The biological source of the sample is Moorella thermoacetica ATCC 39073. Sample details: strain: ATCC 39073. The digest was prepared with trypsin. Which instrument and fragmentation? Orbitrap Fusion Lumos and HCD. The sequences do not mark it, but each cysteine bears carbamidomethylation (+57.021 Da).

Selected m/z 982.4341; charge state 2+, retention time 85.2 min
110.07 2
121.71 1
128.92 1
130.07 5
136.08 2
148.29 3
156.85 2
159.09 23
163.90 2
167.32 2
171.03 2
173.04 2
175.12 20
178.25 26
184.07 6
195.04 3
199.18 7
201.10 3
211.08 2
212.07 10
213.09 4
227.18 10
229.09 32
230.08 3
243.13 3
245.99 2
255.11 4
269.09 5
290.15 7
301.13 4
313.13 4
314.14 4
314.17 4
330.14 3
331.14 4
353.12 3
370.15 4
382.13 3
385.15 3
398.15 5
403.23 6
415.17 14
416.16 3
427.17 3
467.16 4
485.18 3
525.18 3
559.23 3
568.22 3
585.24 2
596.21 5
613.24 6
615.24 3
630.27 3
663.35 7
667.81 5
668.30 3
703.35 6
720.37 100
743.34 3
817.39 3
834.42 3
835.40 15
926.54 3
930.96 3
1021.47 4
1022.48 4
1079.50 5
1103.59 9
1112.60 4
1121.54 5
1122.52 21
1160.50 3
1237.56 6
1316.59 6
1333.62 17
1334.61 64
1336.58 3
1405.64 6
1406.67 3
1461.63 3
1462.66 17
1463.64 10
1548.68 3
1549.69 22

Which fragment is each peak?
720.37 [y6] | 1334.61 [y11] | 229.09 [b2] | 159.09 [imm(W)] | 1549.69 [y14] | 1122.52 [y9] | 175.12 [y1] | 1462.66 [y13] | 835.40 [y7] | 415.17 [b3] | 212.07 [b2-NH3] | 663.35 [y5] | 290.15 [y2] | 1405.64 [y12] | 613.24 [b6-NH3] | 1316.59 [y11-H2O] | 1237.56 [y10] | 403.23 [y3] | 703.35 [y6-NH3] | 398.15 [b3-NH3] | 667.81 [y11^2] | 314.14 [PDT internal] | 313.13 [WSG-H2O internal] | 1022.48 [y8 iso1] | 301.13 [NW internal] | 213.09 [PD internal] | 1021.47 [y8] | 331.14 [WSG internal] | 485.18 [b4-NH3] | 615.24 [PDTWN(deam) internal] | 817.39 [y7-H2O] | 201.10 [a2] | 630.27 [b6] | 559.23 [b5] | 211.08 [b2-H2O] | 136.08 [imm(Y)]

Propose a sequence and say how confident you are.
NNWSGAPDTWN(deam)GPYLDR [0.99]

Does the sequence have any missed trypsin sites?
Zero.

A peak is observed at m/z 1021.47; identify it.
m/z 1021.47, ion y8, the last 8 residues (WNGPYLDR), charge 1+.

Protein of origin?
N-terminal methylation protein (Moth_1551, Q2RI79), residues 87 to 103 (not unique: other genes encoding it, 1).

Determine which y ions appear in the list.
y1, y2, y3, y5, y6, y7, y8, y9, y10, y11, y12, y13 and y14.